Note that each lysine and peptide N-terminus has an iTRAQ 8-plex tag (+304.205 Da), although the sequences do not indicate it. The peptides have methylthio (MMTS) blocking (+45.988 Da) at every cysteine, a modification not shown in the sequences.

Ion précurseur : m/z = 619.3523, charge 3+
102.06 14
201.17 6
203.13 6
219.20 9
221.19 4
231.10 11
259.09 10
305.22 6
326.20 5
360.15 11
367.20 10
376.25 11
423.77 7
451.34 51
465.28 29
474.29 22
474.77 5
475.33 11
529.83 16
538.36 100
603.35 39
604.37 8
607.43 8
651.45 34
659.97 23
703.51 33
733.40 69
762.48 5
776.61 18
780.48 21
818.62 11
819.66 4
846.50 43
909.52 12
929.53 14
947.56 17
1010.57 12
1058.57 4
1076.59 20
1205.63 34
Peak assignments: 451.34 y1 +K, 538.36 y2 +S, 651.45 y3 +L, 326.20 y3++, 780.48 y4 +E, 909.52 y5 +E, 1010.57 y6 +T, 376.25 b1 +A, 733.40 b4 +VEE, 367.20 b4++, 846.50 b5 +I, 423.77 b5++, 947.56 b6 +T, 474.29 b6++, 1076.59 b7 +E, 1205.63 b8 +E, 603.35 b8++, 659.97 b9++ +L, 703.51 b10++ +S, 762.48 y4-H2O, 929.53 b6-H2O, 465.28 b6-H2O++, 1058.57 b7-H2O, 529.83 b7-H2O++
Candidate: AVEEITEELSK
Match confidence: near certain, 99%
Bond coverage: 8 of 10
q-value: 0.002
Residues whose order the peaks leave open: V2-E4

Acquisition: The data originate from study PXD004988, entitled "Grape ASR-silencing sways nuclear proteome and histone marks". Sample from Vitis vinifera. The study examines how RNAi knockdown of the grape ASR gene VvMSA affects the nuclear proteome of embryogenic cells. Nuclear proteins from wild-type and VvMSA-RNAi cells, four biological replicates each, were split into three sequential extraction fractions. Each fraction set was compared by iTRAQ 8-plex after SCX peptide fractionation. Nuclei isolated; sequential NaCl, H2SO4 and SDS nuclear protein extraction; trypsin digestion; iTRAQ 8-plex labelling; SCX fractionation into 8 master fractions; nano-LC C18 on LTQ-Orbitrap Velos with CID and HCD data-dependent acquisition. Sample details: strain: 41B embryogenic cell line; material: nuclei of embryogenic suspension cells; medium: half-strength MS medium with glycerol, maltose and naphthoxyacetic acid; extract: NaCl fraction (nucleosolic proteins); itraq mix: wild type (4 channels) and VvMSA-RNAi (4 channels). The digestion used trypsin. These spectra were measured on LTQ Orbitrap Velos. Fragments were measured at unit resolution, so match them within 0.5 m/z.